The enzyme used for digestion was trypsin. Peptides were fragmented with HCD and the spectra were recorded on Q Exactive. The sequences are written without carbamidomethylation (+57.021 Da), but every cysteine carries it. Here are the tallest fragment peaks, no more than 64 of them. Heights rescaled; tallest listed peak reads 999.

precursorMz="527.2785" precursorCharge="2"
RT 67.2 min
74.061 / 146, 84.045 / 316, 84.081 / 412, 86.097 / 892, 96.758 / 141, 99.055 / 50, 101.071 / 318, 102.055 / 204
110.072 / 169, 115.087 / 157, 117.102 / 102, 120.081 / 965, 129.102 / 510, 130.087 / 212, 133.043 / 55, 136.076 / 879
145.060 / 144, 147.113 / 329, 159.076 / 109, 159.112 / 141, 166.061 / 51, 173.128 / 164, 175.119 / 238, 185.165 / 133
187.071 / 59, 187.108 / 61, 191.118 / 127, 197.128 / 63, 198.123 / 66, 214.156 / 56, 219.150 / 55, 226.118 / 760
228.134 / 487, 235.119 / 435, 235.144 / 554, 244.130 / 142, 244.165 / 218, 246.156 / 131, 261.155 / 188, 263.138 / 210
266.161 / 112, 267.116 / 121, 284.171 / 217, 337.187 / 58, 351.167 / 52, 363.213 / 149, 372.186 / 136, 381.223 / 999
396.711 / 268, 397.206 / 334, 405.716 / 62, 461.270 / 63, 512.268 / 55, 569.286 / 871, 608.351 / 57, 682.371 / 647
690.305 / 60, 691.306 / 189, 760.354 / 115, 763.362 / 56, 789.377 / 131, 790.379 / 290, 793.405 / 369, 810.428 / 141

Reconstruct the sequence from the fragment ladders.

The 2+ precursor ion, m/z 527.2785, has neutral mass 1052.542 Da.

In the y series, reading runs from the C-terminus and begins at water plus a proton (19.018):
y1 147.113: +128.095 = K
y2 284.171: +137.058 = H
y3 381.223: +97.052 = P
y4 512.268: +131.045 = M
y5 569.286: +57.018 = G
y6 682.371: +113.085 = L/I
y7 810.428: +128.057 = Q
Intact peptide (MH+) less the final y ion: 243.12 = a gap, perhaps D + K, or R + S

b series (read from the N-terminus; start 1.007, a proton):
b2 145.060: +144.053 = a gap, perhaps G + S
b3 244.130: +99.070 = V
b4 372.186: +128.056 = Q

Putting the steps together: <144.053>VQLGMPHK. This is not a full sequence. Each L may be isoleucine.

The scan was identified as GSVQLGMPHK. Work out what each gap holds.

144.053 Da is GS, whose residues add up to 144.053.
The whole peptide comes to 1052.544 Da, against 1052.542 measured.

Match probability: 99%
Fragment ions: 381.223 (y3), 86.097 (Imm-L/I), 569.286 (y5), 226.118 (b3-H2O), 682.371 (y6), 129.102 (y1-H2O), 228.134 (internal VQ), 235.119 (internal PH), 84.081 (Imm-K-NH3), 793.405 (y7-NH3), 397.206 (y7-NH3 2+), 147.113 (y1), 101.071 (Imm-Q), 84.045 (Imm-Q-NH3), 284.171 (y2), 130.087 (y1-NH3), 110.072 (Imm-H), 363.213 (y3-H2O), 145.060 (b2), 244.130 (b3), 159.112 (internal SV-CO), 810.428 (y7), 372.186 (b4), 266.161 (y2-H2O), 405.716 (y7 2+), 187.108 (internal SV), 512.268 (y4)